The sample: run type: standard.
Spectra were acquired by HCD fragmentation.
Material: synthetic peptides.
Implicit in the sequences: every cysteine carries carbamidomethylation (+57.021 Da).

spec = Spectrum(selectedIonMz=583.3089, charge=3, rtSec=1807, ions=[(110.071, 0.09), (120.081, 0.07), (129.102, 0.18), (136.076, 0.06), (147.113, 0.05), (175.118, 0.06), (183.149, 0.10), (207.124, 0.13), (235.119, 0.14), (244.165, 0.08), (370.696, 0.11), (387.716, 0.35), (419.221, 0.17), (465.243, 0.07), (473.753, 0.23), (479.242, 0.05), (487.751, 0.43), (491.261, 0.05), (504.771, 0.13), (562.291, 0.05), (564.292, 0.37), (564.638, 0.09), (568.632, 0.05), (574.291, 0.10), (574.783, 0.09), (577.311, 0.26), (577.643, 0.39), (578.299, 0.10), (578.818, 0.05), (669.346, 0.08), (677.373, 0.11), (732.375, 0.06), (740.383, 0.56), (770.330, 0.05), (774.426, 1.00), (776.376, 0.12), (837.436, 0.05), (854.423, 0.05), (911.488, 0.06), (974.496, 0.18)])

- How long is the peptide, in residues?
  It contains 15 residues.

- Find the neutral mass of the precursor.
  1746.905 Da, i.e. (m/z − 1.00728) × 3.

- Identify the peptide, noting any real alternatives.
  QRTPWAPHPLGFQGR
Match confidence: secure

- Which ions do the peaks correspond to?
  774.426,y7
740.383,b6
487.751,b8 2+
577.643,precursor-H2O 3+ isotope
564.292,y5
387.716,y7 2+
577.311,precursor-H2O 3+
974.496,b8
419.221,b7 2+
235.119,internal-PH
504.771,y9 2+
207.124,internal-PH-CO
677.373,y6
370.696,b6 2+
110.071,Imm-H
669.346,b5
120.081,Imm-F
732.375,y13 2+
911.488,y8
175.118,y1
837.436,b7
479.242,b8-NH3 2+

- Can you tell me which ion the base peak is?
  The ion y7 gives the peak at m/z 774.426; it corresponds to the last 7 residues (PLGFQGR), charge 1+.

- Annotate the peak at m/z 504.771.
  m/z 504.771 = y9 2+; the last 9 residues (PHPLGFQGR), charge 2+.

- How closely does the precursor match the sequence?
  From the calculated m/z, 583.3095, an error of -1.0 ppm follows.